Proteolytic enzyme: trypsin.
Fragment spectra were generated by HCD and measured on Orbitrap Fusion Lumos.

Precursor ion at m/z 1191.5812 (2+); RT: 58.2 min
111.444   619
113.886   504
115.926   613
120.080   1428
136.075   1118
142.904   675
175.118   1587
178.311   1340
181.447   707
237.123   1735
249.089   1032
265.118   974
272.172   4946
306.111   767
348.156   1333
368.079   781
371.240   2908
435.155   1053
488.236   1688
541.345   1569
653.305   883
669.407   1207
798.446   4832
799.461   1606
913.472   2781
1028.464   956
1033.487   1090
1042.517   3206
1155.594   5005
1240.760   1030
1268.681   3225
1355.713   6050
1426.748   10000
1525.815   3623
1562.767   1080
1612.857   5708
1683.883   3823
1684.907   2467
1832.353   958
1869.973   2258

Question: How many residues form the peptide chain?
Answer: The peptide has 22 residues.

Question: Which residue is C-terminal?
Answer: Residue: arginine (R).

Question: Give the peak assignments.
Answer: [(1426.748, "y13"), (1355.713, "y12"), (1612.857, "y15"), (1155.594, "y10"), (272.172, "y2"), (798.446, "y7"), (1683.883, "y16"), (1525.815, "y14"), (1268.681, "y11"), (1042.517, "y9"), (371.240, "y3"), (913.472, "y8"), (1869.973, "y18"), (237.123, "a2"), (175.118, "y1"), (541.345, "y5"), (348.156, "b3-H2O"), (669.407, "y6"), (136.075, "Y immonium"), (435.155, "internal-TM[+15.9949]GE"), (249.089, "internal-TM[+15.9949]"), (265.118, "b2"), (306.111, "internal-TM[+15.9949]G")]

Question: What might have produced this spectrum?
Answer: TYTM[+15.9949]GEASVASLLEDEQGIVPR [secure]

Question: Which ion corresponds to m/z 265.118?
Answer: m/z 265.118 = b2; the first 2 residues (TY), charge 1+.

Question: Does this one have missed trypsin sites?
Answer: No, none.

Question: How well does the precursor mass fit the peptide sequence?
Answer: Using the theoretical m/z of 1191.5783, one obtains an error of +2.4 ppm.